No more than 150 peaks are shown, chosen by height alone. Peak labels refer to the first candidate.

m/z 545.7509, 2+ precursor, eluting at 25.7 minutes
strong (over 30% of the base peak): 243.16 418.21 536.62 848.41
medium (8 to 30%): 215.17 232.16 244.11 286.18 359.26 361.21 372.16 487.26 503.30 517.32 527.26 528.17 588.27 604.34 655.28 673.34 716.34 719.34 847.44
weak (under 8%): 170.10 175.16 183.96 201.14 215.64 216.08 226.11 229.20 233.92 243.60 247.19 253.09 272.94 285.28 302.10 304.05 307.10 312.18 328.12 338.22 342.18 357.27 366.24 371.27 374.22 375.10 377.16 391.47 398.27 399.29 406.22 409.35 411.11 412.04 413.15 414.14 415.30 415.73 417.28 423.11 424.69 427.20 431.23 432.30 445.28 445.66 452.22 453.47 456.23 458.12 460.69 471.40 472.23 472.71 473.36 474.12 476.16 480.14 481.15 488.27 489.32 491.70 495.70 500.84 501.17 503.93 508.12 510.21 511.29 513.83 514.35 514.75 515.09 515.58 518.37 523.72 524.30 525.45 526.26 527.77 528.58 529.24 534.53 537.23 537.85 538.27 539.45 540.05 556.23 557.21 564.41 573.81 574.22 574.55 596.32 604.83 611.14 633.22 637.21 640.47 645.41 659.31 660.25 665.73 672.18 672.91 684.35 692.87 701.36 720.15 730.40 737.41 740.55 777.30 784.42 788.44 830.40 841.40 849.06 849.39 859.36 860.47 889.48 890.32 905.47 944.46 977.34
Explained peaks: y1 at 175.16, y2 at 232.16, y3 at 361.21, y4 at 418.21, y5 at 517.32, y6 at 604.34, y7 at 719.34, y8 at 848.41, b2 at 243.16, b3 at 372.16, b4 at 487.26, b5 at 574.22, b6 at 673.34, b7 at 730.40, b8 at 859.36, y8-H2O at 830.40, b6-H2O at 655.28, a2 or y2-NH3 at 215.17, precursor-H2O 2+ at 536.62, b4 13C at 488.27, y5 13C at 518.37, y7 13C at 720.15, b8 13C at 860.47
Top hit: LEEDSVGEGR
Estimated probability: 99%
Other candidates: n/a
PTMs: none
Molecular formula: C43H71N13O20
Monoisotopic mass: 1089.4938 Da
Share of listed intensity explained: 55%
Backbone bonds with an ion: 8 of 9
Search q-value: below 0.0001
Protein's organism: Prymnesium parvum

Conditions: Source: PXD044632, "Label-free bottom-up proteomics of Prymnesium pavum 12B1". The biological material was derived from Prymnesium parvum. Sample conditions: strain: 12B1; material: lyophilized cell pellet; extract: tryptic peptides (urea/SDS lysate). Digestion: trypsin. The peptide ions were fragmented by CID; the mass spectrometer was Orbitrap Fusion. Fragment m/z values are accurate only to about 0.5.